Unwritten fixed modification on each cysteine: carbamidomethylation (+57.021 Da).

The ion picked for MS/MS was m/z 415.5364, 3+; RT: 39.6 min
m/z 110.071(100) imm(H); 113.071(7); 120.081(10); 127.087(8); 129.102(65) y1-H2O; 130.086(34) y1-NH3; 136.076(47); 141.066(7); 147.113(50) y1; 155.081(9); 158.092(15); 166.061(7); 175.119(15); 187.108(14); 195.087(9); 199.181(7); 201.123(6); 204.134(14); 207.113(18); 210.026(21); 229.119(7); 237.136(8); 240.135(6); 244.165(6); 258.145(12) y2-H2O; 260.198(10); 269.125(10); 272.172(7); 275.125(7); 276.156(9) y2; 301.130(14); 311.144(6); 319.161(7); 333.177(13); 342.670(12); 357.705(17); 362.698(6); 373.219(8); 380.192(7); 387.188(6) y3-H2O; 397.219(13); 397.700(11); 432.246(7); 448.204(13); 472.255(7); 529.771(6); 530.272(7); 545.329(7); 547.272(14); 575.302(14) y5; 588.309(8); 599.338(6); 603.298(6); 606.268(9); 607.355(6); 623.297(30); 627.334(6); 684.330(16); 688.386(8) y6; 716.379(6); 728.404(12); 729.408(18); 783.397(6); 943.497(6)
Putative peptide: NSAM[Oxidation]HLGLEEK, probability 0.90
Modifications: oxidation on M4
Share of listed intensity explained: 33%
Backbone bonds with an ion: 4 of 10
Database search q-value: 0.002
Stretches of unproven order: N1-H5, G7-E9
Further peaks fit a co-eluting peptide: AYHHGTVLVHVDGEK/4 at m/z 416.22, with y3 333.177, y4 448.204, y5 547.272, y6 684.330, y7 783.397

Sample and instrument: Digestion enzyme: trypsin. Note that the data were acquired on Orbitrap Exploris 480 with HCD fragmentation.